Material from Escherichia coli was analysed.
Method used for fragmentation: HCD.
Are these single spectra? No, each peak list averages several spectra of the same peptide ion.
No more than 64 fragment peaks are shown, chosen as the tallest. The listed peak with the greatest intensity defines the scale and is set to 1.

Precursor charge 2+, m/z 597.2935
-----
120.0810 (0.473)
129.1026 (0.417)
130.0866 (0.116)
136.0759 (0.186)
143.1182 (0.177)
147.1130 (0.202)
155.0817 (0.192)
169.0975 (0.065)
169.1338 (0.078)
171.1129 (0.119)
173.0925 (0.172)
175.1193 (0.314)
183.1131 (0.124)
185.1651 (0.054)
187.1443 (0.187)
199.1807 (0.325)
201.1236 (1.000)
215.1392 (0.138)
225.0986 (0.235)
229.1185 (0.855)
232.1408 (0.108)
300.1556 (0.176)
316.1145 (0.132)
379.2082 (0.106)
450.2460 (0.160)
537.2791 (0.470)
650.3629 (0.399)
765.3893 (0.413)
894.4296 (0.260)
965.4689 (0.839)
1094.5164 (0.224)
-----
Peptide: VEAEDLSAFGR (0.99)
Mods: none
Elemental formula: C51H80N14O19
Calculated mass: 1192.5724 Da
Explained intensity: 68%
Protein's organism: Escherichia coli
Order not shown by the fragments: none
Interpreted peaks: 201.1236 a2 | 229.1185 b2 | 965.4689 y9 | 120.0810 immonium F | 537.2791 y5 | 765.3893 y7 | 650.3629 y6 | 175.1193 y1 | 894.4296 y8 | 1094.5164 y10 | 300.1556 b3 | 450.2460 y4 | 316.1145 int AED | 232.1408 y2 | 379.2082 y3